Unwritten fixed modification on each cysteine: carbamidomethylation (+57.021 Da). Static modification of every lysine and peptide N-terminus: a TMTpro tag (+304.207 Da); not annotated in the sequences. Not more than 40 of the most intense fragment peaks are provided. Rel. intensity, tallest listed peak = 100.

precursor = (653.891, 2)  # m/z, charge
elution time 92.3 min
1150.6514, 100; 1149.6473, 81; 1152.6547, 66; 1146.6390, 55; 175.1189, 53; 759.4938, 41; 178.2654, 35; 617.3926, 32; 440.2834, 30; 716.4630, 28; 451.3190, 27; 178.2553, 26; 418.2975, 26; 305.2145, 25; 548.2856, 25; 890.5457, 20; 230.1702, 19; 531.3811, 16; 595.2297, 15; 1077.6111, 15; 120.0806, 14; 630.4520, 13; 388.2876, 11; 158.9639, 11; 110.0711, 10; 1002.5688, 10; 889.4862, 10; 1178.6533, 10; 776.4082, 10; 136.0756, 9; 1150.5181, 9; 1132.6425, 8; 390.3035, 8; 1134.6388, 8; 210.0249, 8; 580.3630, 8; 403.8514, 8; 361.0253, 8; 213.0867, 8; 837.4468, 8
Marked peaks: 175.1189 -> y1 +R, 548.2856 -> y4 +MLE, 776.4082 -> y6 +VE, 889.4862 -> y7 +I, 418.2975 -> b1 +L, 531.3811 -> b2 +I, 630.4520 -> b3 +V, 759.4938 -> b4 +E, 890.5457 -> b5 +M, 1132.6425 -> b7 +LE, 390.3035 -> a1, 305.2145 -> tag ion
Interpretation: LIVEMLER, probability 99%
PTMs: only the fixed ones; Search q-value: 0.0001; Organism: Mus musculus; Measured neutral mass: 1305.767 Da; Order not fixed by the main ion series: L6-E7

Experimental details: In terms of species, the sample is from Mus musculus. Sample details: material: heart. Enzyme used for proteolysis: trypsin. Spectra were recorded on Orbitrap Fusion Lumos using HCD fragmentation.